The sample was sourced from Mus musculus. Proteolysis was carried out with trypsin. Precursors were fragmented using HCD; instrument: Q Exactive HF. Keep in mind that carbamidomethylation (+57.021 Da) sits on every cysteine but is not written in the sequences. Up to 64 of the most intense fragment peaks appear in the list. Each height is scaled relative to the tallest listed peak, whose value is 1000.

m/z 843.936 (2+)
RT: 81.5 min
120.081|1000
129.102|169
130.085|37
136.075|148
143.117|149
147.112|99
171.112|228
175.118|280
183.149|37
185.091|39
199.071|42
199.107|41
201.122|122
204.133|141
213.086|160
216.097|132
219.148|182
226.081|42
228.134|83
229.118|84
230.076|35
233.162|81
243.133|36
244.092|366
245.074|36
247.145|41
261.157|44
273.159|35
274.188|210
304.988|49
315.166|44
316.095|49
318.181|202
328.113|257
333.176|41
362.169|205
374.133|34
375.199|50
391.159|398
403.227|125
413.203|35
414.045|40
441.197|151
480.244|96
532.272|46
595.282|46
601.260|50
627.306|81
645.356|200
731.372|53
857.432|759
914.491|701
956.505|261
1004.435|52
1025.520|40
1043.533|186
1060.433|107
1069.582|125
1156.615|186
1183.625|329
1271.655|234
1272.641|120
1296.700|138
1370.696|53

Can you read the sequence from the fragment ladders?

The precursor sits at m/z 843.936 with charge 2+, so the neutral mass is 1685.857 Da.

In the y series, reading runs from the C-terminus and begins at water plus a proton (19.018):
y1 175.118: +156.100 = R
y2 274.188: +99.070 = V
y3 403.227: +129.039 = E
y4 532.272: +129.045 = E
y5 645.356: +113.084 = L/I
y7 857.432: +212.076 = a gap that fits D + P (order open)
y8 956.505: +99.073 = V
y9 1069.582: +113.077 = L/I
y10 1183.625: +114.043 = N
y11 1296.700: +113.075 = L/I
MH+ exceeds the last y ion by 390.16, corresponding to a gap (residues unknown)

b ladder as read from the N-terminus, with a proton (1.007) as the base:
b2 244.092: +243.085 = a gap that fits D + Q, or E + N, or G + W (order open)
b3 391.159: +147.067 = F
b? 731.372: +340.213 = a gap (residues unknown)

So far the sequence reads <243.085>FLNLV<212.076>LEEVR, with masses in place of the unread parts. Read L as L or I.

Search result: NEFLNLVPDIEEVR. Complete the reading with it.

243.085 = NE (calculated 243.086)
212.076 = PD (calculated 212.080)
Calculated mass 1685.862 Da; observed 1685.857 Da.

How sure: 99%
Fragment annotation:
  175.12 y1
  274.19 y2
  403.23 y3
  532.27 y4
  645.36 y5
  857.43 y7
  956.51 y8
  1069.58 y9
  1183.63 y10
  1296.70 y11
  244.09 b2
  391.16 b3
  731.37 b6
  226.08 b2-18
  374.13 b3-17
  601.26 b5-17
  216.10 a2
  185.09 internal-PD-28
  201.12 internal-DI-28
  213.09 internal-PD
  228.13 internal-LN
  229.12 internal-DI
  233.16 internal-FL-28
  243.13 internal-IE
  261.16 internal-FL
  375.20 internal-FLN
  120.08 imm F